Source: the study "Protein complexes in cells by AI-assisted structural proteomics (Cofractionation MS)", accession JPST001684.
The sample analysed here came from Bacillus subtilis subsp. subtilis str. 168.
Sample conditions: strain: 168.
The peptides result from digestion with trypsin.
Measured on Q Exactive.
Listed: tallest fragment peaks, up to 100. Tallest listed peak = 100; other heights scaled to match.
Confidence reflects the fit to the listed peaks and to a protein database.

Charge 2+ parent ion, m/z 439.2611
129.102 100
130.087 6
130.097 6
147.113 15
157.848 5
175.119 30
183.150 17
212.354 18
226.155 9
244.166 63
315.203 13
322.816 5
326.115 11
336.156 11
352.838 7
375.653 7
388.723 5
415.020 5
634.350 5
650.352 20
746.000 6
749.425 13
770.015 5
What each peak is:
y1: 147.113
y2: 244.166
y3: 315.203
y6: 650.352
y7: 749.425
b6: 634.350
y1-18: 129.102
y1-17: 130.087
y2-18: 226.155
int. TAY: 336.156
Candidate: KVTAYAPK
ID confidence: very high, 99%
Modified residues: none; Formula: C41H68N10O11; Monoisotopic mass: 876.5069 Da; Precursor mass error: +0.8 ppm; Share of listed intensity explained: 67%; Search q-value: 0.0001; Protein match: Uncharacterized protein YqeH (yqeH, P54453); Position in protein: 348-355; Species: Bacillus subtilis; Precursor neutral mass: 876.508 Da; Order not shown by the fragments: T3-Y5